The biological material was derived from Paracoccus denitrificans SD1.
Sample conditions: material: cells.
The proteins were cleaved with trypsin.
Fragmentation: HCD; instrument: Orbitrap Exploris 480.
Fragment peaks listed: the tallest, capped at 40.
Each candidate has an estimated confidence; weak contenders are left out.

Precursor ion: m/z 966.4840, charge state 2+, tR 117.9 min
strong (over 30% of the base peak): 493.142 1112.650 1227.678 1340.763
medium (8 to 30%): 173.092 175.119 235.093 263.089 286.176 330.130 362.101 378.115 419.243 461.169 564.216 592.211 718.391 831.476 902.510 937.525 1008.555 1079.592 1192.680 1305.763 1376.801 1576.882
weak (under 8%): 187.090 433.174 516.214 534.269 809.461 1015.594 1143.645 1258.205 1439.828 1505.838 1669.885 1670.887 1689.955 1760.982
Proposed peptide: MMDDVIDPLAIAIDMLR
Confidence in the match: 99%
PTMs: none
Molecular formula: C83H142N20O26S3
Calculated monoisotopic mass: 1930.9566 Da
Error: -1.6 ppm
Cleavages seen: 13 of 16
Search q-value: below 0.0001
Source protein: Uncharacterized protein (Pden_4744, A1BBB1)
Position in protein: 252-268
Taxon: Paracoccus denitrificans
Residues whose order the peaks leave open: A12-I13, M15-L16
Explained peaks: y1 175.12, a2 235.09, b2 263.09, internal DDV 330.13, internal MDD 362.10, b3 378.12, y3 419.24, internal MDDV 461.17, b4 493.14, y4 534.27, a5 564.22, b5 592.21, y6 718.39, y7 831.48, y8 902.51, y9 1015.59, y10 1112.65, y11 1227.68, y12 1340.76, y13 1439.83, y15 1669.89, y15 isotope 1670.89